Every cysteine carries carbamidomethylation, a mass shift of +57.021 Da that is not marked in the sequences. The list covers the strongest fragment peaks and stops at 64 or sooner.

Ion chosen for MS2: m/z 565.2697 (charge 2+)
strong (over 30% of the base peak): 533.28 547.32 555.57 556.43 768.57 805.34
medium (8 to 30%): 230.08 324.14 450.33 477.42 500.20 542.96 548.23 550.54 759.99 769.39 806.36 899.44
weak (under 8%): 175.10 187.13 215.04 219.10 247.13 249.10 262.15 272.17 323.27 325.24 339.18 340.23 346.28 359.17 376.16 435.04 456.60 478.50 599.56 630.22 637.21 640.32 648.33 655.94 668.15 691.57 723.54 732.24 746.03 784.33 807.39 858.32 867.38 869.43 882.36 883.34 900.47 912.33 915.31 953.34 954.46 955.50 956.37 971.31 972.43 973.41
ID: M(ox)VVM(ox)HPMPR, 90%
PTMs: oxidation on M1 and oxidation on M4
Monoisotopic mass: 1128.5242 Da
Intensity explained: 19%
Species: Homo sapiens
Fragment assignments: 175.10 y1 | 219.10 a2 | 230.08 b2-NH3 | 247.13 b2 | 272.17 y2 | 346.28 b3 | 500.20 y4 | 556.43 precursor-H2O 2+ | 630.22 b5 | 637.21 y5 | 784.33 y6 | 858.32 b7 | 883.34 y7

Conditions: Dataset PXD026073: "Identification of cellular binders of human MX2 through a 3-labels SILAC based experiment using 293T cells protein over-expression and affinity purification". Sample organism: Homo sapiens. Sample details: strain: 293T; material: cell lysate; extract: streptavidin affinity purification. Digest: trypsin. The peptides were measured on LTQ Orbitrap Velos. Fragment masses are of low resolution, good to about 0.5 m/z.